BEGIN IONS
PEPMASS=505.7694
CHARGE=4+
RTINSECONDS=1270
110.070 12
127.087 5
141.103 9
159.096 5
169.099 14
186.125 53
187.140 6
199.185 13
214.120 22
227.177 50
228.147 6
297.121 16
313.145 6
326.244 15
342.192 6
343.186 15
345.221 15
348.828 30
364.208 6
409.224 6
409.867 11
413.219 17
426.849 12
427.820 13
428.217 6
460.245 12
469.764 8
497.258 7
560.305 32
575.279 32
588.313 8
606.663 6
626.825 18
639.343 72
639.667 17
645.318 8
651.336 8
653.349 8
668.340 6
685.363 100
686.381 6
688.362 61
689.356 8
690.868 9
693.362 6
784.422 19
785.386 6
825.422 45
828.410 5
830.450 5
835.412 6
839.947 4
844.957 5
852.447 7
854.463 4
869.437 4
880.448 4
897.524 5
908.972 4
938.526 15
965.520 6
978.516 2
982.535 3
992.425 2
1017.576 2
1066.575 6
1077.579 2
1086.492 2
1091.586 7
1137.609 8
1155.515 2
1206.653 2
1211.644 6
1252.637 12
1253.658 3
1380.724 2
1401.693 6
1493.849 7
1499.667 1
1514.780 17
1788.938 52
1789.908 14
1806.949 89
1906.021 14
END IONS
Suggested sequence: NVQGQLKDAQLHLDDAVR (confident, 99%)
Molecular formula: C85H142N28O29
Backbone bonds with an ion: 13 of 17
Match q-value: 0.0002
Observed mass: 2019.048 Da
Order not shown by the fragments: G4-L6, A16-R18
Explained peaks: 110.070 -> H immonium, 186.125 -> a2, 214.120 -> b2, 345.221 -> y3, 413.219 -> y7(2+), 428.217 -> DAQL internal, 460.245 -> y4, 469.764 -> y8(2+), 560.305 -> y15(3+), 575.279 -> y5, 626.825 -> y11(2+), 688.362 -> y6, 690.868 -> y12(2+), 825.422 -> y7, 839.947 -> y15(2+), 1066.575 -> y9, 1137.609 -> y10, 1252.637 -> y11, 1380.724 -> y12, 1788.938 -> y16-H2O, 1789.908 -> y16-NH3, 1806.949 -> y16, 1906.021 -> y17

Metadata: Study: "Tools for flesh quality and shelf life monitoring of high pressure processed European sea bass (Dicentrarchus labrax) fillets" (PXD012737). Sample organism: Dicentrarchus labrax. Recorded for this sample: run type: pooled QC. For digestion, trypsin was used. Source instrument: TripleTOF 5600.